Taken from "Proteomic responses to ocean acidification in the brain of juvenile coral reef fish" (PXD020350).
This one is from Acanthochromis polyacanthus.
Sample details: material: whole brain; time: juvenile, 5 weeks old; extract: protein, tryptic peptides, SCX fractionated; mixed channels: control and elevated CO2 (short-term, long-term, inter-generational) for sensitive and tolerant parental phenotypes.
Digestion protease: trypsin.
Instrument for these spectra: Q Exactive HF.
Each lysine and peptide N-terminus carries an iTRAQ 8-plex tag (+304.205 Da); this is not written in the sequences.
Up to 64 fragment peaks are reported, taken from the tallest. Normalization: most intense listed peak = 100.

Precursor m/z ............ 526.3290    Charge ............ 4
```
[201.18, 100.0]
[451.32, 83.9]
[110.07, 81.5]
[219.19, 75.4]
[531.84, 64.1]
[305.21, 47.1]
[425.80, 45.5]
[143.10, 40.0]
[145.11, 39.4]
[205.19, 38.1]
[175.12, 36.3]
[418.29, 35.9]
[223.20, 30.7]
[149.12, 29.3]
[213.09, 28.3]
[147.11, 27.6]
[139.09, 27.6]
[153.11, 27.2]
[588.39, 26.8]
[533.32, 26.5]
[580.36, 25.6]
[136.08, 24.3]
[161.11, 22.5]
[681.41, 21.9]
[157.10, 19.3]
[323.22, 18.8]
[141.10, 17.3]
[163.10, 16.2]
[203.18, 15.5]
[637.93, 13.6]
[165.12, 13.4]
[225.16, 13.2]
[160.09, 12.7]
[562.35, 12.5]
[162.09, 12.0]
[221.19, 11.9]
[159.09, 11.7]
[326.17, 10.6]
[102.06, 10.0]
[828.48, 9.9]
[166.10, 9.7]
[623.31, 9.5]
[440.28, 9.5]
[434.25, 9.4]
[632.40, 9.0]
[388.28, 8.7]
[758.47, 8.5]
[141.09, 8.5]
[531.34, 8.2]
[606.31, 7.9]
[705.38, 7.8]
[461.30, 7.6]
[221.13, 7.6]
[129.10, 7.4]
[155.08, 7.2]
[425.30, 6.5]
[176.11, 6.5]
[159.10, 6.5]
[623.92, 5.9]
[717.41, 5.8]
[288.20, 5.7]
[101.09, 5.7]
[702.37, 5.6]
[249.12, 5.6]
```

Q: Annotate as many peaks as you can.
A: 102.06: E immonium, 305.21: tag ion, 326.17: int PDL, 418.29: b1, 425.80: b2 2+, 451.32: y1, 531.84: b4 2+, 562.35: y9 3+, 580.36: y2, 588.39: b5 2+, 637.93: b6 2+, 681.41: y3, 758.47: int KPDL, 828.48: y4

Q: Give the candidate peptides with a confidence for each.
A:
  LKPDLVFTEK (prob. 99%)

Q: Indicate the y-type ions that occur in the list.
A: y1, y2, y3, y4 and y9.

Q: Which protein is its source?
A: T-complex protein 1 subunit gamma (A0A3Q1FDG3), residues 284 to 293 (shared; other genes: 1).

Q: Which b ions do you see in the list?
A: b1, b2, b4, b5 and b6.